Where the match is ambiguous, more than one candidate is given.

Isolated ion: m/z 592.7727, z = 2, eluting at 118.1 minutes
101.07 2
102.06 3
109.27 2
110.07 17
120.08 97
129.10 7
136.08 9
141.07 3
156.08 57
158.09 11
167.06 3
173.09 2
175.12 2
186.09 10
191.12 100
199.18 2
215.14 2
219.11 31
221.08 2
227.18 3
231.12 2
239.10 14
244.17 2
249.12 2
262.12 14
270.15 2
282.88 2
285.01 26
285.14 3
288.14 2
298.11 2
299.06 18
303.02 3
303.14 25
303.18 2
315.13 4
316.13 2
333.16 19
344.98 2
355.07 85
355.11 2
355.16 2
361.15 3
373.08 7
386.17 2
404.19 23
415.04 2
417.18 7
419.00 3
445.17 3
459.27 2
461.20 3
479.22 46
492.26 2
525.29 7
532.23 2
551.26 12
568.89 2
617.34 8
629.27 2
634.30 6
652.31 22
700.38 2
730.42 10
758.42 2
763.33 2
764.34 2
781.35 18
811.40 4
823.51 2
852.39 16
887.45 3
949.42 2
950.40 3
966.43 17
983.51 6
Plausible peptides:
1) AFNAETFTFH, 99%
Formula: C56H73N13O16
Calculated monoisotopic mass: 1183.5298 Da
Precursor error: +0.9 ppm
Intensity explained: 65%
Neutral mass: 1183.531 Da
Peptide ends: one end was not made by the enzyme
Order taken from the database: A1-F2
Annotated peaks: 156.08 [y1]; 303.14 [y2]; 551.26 [y4]; 652.31 [y5]; 852.39 [y7]; 966.43 [y8]; 219.11 [b2]; 333.16 [b3]; 404.19 [b4]; 781.35 [b7]; 285.14 [y2-H2O]; 634.30 [y5-H2O]; 316.13 [b3-NH3]; 191.12 [a2]; 158.09 [internal NA-CO]; 186.09 [internal NA]; 231.12 [internal TF-H2O]; 249.12 [internal TF]; 262.12 [internal FN]; 315.13 [internal NAE]; 479.22 [internal ETFT]; 102.06 [E immonium]; 110.07 [H immonium]; 120.08 [F immonium]

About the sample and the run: Organism: Macaca mulatta. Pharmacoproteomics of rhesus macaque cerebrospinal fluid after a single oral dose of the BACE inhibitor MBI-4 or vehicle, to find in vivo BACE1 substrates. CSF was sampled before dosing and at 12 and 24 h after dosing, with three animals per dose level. Sample conditions: material: cerebrospinal fluid. Proteins were proteolysed with trypsin. For these measurements the instrument was Q Exactive and fragmentation was done by HCD.